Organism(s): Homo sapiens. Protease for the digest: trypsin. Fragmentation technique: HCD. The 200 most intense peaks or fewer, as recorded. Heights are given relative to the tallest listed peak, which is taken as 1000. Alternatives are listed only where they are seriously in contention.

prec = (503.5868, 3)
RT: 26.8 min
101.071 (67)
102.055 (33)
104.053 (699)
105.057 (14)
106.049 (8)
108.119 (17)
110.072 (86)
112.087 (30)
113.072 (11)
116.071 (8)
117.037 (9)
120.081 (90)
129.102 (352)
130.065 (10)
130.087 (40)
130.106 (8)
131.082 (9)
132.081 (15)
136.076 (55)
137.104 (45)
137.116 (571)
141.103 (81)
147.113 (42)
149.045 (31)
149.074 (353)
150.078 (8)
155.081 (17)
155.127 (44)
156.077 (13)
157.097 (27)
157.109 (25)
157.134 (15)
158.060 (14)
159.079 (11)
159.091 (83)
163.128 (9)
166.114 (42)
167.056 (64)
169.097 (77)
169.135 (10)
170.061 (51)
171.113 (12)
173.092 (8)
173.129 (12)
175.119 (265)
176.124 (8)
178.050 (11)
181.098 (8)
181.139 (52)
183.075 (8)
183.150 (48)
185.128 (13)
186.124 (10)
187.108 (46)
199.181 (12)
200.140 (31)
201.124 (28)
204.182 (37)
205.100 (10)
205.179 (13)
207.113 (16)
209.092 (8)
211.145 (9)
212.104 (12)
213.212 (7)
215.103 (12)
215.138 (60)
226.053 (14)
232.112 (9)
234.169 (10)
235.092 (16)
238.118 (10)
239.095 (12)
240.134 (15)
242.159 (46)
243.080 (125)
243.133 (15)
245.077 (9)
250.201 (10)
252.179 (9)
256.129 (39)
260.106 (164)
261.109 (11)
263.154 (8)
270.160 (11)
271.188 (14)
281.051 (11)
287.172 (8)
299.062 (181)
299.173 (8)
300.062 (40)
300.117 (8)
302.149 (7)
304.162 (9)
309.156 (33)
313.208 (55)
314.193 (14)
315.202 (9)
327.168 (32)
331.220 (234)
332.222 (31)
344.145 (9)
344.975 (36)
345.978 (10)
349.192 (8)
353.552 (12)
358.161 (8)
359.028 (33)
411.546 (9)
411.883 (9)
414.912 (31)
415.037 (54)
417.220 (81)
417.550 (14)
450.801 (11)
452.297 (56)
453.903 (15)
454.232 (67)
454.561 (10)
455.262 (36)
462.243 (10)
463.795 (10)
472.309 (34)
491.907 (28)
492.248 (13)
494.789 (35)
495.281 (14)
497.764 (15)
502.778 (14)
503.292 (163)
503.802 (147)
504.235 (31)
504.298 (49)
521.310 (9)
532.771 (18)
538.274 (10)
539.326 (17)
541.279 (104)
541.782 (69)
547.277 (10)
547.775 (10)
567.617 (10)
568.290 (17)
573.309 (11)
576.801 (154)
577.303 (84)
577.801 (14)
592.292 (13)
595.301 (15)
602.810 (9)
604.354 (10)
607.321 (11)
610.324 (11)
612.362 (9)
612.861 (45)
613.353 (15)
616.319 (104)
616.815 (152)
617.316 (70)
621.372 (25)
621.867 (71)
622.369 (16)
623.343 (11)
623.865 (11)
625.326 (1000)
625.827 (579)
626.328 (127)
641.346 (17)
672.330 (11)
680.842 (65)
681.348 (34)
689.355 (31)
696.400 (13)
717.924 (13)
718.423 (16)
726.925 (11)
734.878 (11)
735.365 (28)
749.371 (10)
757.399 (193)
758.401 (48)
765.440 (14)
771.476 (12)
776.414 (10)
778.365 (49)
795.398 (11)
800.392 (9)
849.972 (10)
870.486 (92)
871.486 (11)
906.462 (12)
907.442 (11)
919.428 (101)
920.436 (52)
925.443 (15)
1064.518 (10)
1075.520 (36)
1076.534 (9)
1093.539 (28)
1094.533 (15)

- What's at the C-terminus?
  The residue is arginine (R).

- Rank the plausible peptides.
  MQPASAKWYDRR (confidence 99%)

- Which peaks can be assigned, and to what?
  175.119 → y1
331.220 → y2
166.114 → y2²⁺
462.243 → y6²⁺
497.764 → y7²⁺
541.279 → y8²⁺
576.801 → y9²⁺
625.326 → y10²⁺
417.220 → y10³⁺
689.355 → y11²⁺
260.106 → b2
157.109 → y1-H2O
313.208 → y2-H2O
314.193 → y2-NH3
778.365 → y5-NH3
906.462 → y6-NH3
1064.518 → y8-NH3
532.771 → y8-NH3²⁺
568.290 → y9-NH3²⁺
616.319 → y10-H2O²⁺
616.815 → y10-NH3²⁺
680.842 → y11-NH3²⁺
243.080 → b2-NH3
232.112 → a2
141.103 → int(PA-CO)
169.097 → int(PA)
200.140 → int(AK)
238.118 → int(PAS-H2O)
256.129 → int(PAS)
287.172 → int(SAK)
327.168 → int(PASA)
455.262 → int(PASAK)
101.071 → imm. Q
104.053 → imm. M
112.087 → imm. R-NH3
136.076 → imm. Y
159.091 → imm. W
105.057 → imm. M iso1
176.124 → y1 iso1
261.109 → b2 iso1
332.222 → y2 iso1
541.782 → y8²⁺ iso1
577.303 → y9²⁺ iso1
577.801 → y9²⁺ iso2
617.316 → y10-NH3²⁺ iso1
625.827 → y10²⁺ iso1
626.328 → y10²⁺ iso2
681.348 → y11-NH3²⁺ iso1